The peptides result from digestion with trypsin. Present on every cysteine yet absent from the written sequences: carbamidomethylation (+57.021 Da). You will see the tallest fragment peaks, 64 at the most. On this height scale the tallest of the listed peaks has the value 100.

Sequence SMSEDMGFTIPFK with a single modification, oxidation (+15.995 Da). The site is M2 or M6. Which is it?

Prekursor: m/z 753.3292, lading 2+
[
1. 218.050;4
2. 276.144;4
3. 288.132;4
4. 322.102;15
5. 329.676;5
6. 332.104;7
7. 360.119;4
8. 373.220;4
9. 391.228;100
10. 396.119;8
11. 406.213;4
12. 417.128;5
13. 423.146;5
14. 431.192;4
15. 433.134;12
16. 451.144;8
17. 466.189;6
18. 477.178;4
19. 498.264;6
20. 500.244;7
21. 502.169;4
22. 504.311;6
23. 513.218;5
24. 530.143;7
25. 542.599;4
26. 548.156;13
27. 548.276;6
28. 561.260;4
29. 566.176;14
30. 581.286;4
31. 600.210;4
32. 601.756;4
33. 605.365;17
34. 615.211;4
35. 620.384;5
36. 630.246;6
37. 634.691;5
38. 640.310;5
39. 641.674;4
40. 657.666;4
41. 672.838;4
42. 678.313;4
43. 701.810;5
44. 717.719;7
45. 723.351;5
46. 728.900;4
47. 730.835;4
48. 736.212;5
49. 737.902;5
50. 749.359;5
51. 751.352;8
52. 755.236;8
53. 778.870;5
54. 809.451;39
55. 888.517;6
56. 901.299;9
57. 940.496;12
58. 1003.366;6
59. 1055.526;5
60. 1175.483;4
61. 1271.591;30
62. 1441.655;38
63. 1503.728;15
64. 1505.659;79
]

The modification must be on M2, not on M6, to fit b3 at 322.102, b5 at 566.176 and y11 at 1271.591. Site: M2. Peptide: SM[Oxidation]SEDMGFTIPFK.

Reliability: secure, 99%
Fragment ions: b3 at 322.102, y3-H2O at 373.220, y3 at 391.228, b4-H2O at 433.134, b4 at 451.144, y4 at 504.311, b5-H2O at 548.156, b5 at 566.176, y5 at 605.365, b7-H2O at 736.212, y7 at 809.451, b8 at 901.299, y8 at 940.496, y9 at 1055.526, y11 at 1271.591, prec at 1505.659